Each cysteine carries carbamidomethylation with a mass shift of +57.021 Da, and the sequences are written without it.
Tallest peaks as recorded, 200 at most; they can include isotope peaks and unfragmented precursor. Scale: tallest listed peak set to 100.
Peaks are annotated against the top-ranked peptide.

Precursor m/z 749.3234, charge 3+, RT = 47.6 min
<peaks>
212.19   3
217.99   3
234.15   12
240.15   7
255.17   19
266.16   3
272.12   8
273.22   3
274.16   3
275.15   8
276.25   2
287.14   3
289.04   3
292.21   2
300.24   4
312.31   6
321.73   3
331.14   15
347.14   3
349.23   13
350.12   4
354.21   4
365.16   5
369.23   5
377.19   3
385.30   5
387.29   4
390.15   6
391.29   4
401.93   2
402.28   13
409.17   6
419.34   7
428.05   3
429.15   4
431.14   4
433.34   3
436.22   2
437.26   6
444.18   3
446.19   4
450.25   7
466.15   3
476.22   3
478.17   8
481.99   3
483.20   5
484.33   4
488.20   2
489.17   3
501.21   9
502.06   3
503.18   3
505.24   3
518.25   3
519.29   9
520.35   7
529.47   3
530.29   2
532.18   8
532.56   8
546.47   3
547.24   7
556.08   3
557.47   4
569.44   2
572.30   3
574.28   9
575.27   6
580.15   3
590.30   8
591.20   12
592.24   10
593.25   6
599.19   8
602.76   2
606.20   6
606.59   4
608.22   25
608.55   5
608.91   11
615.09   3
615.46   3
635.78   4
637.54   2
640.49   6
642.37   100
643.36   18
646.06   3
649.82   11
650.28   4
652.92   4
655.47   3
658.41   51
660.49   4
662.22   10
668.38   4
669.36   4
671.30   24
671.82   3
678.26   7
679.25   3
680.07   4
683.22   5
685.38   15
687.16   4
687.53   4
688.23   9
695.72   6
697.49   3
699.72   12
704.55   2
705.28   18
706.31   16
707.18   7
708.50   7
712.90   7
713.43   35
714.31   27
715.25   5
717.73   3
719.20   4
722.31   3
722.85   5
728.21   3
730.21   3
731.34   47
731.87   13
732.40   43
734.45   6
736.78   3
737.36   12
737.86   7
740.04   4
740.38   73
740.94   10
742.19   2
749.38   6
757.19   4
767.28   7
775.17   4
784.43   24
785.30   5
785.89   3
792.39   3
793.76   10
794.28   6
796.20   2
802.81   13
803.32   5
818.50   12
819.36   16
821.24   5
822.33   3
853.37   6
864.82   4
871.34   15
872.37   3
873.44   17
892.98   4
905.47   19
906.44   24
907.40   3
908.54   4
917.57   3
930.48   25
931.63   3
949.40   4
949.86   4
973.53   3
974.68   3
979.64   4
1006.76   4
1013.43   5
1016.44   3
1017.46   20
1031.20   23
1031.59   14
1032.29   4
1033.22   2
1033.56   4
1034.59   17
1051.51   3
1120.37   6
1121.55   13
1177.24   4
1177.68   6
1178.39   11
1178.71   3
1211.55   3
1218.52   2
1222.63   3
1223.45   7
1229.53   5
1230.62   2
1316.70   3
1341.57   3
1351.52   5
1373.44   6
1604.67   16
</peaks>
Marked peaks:
234.15: y2 +SK
349.23: y3 +D
642.37: y6 +PPV
713.43: y7 +A
873.44: y8 +C
930.48: y9 +G
1017.46: y10 +S
608.22: y12++ +PT
688.23: y13++ +C
731.34: y14++ +S
300.24: b3 +IGE
387.29: b4 +S
444.18: b5 +G
501.21: b6 +G
784.43: b9 +PGE
871.34: b10 +S
1229.53: b13 +CPT
658.41: b14++ +S
1604.67: b17 +GCA
802.81: b17++
331.14: y3-H2O
369.23: b4-H2O
649.82: b14-H2O++
272.12: a3
350.12: y3 13C
502.06: b6 13C
643.36: y6 13C
785.30: b9 13C
872.37: b10 13C
931.63: y9 13C
1230.62: b13 13C
Leading candidate: IGESGGPGESCPTSGCAPPVDSK
Reliability: very high
Modifications: only the fixed ones
Bonds covered: 14 of 22
Species: Prymnesium parvum

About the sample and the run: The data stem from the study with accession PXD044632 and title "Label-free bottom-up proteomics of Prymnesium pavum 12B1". In terms of species, the sample is from Prymnesium parvum. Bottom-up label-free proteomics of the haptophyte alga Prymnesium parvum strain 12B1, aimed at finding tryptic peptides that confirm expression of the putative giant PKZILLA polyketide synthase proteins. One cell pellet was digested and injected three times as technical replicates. Sample details: strain: 12B1; material: lyophilized cell pellet; extract: tryptic peptides (urea/SDS lysate). For digestion, trypsin was used. Acquired on Orbitrap Fusion with CID. Fragment m/z values are accurate only to about 0.5.